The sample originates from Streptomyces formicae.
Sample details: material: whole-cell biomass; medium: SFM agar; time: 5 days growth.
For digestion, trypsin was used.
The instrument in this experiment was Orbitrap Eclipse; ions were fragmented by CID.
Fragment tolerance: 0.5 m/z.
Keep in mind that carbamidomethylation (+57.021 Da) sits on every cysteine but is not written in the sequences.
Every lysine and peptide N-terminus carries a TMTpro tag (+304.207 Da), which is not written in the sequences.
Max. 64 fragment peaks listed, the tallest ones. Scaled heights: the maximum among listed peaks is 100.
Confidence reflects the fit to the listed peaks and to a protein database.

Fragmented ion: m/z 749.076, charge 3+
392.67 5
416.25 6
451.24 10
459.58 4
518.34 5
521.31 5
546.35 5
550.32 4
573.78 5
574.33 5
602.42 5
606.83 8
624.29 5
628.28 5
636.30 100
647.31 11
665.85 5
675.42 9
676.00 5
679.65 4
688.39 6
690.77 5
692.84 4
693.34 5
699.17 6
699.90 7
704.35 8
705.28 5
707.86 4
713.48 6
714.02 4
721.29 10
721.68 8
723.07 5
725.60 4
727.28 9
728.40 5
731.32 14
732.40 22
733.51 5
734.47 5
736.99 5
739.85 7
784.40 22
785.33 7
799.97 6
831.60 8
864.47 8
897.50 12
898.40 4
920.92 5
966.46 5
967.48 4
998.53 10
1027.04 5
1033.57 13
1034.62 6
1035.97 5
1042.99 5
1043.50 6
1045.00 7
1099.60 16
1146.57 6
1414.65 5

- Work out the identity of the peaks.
  b(4) 732.40, y(6) 784.40, y(9) 1099.60, b(11)++ 731.32, b(7) 1033.57, y(7) 897.50, y(5) 647.31, y(8) 998.53, y(10)++ 606.83, b(13)++ 864.47, b(5) 831.60, y(6) 13C 785.33, b(8) 1146.57, b(12)++ 799.97, b(7) 13C 1034.62, b(3) 546.35, b(16)++ 1035.97, b(10)-H2O++ 665.85, b(4) 13C 733.51, b(14)++ 920.92, y(6)++ 392.67, y(12) 1414.65, y(7) 13C 898.40, y(12)++ 707.86, y(9)++ 550.32

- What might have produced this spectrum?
  1. LAGWVSDLTTLHELTER: 0.99